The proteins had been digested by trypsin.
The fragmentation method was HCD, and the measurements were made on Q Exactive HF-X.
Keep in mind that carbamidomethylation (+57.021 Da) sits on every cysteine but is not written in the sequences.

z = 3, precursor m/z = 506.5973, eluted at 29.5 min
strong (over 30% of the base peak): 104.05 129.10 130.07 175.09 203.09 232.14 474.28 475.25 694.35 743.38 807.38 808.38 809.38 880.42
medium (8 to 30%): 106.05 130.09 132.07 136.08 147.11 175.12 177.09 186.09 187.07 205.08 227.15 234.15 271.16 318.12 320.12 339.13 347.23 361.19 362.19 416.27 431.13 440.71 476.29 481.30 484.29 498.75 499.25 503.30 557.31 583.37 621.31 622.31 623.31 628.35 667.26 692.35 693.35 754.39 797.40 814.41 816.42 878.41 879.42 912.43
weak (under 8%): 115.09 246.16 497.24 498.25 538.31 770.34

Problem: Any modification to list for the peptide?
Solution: Yes. Mods: oxidation on M9.

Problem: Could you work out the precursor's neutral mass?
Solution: Applying (m/z − 1.00728) × 3 yields 1516.770 Da.

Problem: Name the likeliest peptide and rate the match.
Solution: RNPIGSENM[+15.9949]SGLAR
Probability correct: 99%
Other contenders: none close

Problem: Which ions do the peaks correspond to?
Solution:
104.05: imm. M
175.12: y1
232.14: b4-H2O²⁺
246.16: y2
271.16: b2
416.27: y4
481.30: b4
503.30: y5
538.31: b5
754.39: b7
Likely interfering peptide: MADAM[+15.9949]IEGR, charge 2, m/z 505.23; its peaks: b2 203.09, b3 318.12, y3 361.19, y5 621.31, y6 692.35, y7 807.38, y8 878.41